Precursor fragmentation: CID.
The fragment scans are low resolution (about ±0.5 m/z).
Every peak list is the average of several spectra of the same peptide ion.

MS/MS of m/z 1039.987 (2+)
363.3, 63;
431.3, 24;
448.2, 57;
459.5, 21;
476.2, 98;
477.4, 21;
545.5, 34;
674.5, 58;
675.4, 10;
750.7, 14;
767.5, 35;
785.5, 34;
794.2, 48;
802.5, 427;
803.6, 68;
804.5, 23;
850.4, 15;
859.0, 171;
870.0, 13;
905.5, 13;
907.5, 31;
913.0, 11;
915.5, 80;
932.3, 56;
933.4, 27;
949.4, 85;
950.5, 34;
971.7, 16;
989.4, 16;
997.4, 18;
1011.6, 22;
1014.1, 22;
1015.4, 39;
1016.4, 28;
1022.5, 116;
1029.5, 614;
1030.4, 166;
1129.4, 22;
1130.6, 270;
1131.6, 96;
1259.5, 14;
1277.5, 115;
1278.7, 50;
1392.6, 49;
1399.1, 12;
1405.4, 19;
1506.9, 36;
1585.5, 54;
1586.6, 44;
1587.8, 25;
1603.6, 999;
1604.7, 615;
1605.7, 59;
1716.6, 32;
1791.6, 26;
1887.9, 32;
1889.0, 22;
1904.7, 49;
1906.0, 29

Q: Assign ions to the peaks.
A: y5 = 674.5, y8 +PEE = 1029.5, y9 +T = 1130.6, y10 +F = 1277.5, y11 +D = 1392.6, y13 +PN = 1603.6, y14 +I = 1716.6, y14^2+ = 859.0, b3 +TFN = 363.3, b4 +I = 476.2, b8 = 949.4, b15 = 1791.6, b16 +I = 1904.7, y7-17 = 915.5, y8-18 = 1011.6, b10-18 = 1129.4, b16-17 = 1887.9, a4 = 448.2, a9 = 1022.5, y13^2+ or b7 = 802.5, b4 isotope = 477.4, y5 isotope = 675.4, b8 isotope = 950.5, y8 isotope = 1030.4, y9 isotope = 1131.6, y10 isotope = 1278.7, y13 isotope = 1604.7, b16-17 isotope = 1889.0

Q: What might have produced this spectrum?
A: {"TFNIPNDFTPEEEEQIR": "confident, 99%"}

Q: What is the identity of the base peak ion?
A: The ion y13 accounts for m/z 1603.6: the last 13 residues (PNDFTPEEEEQIR), charge 1+.

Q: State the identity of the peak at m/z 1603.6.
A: What appears at m/z 1603.6 is y13, namely the last 13 residues (PNDFTPEEEEQIR), charge 1+.

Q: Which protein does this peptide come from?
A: Suppressor of kinetochore protein 1 (skp1, Q9Y709), residues 136 to 152.

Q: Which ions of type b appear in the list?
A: b3, b4, b8, b15 and b16.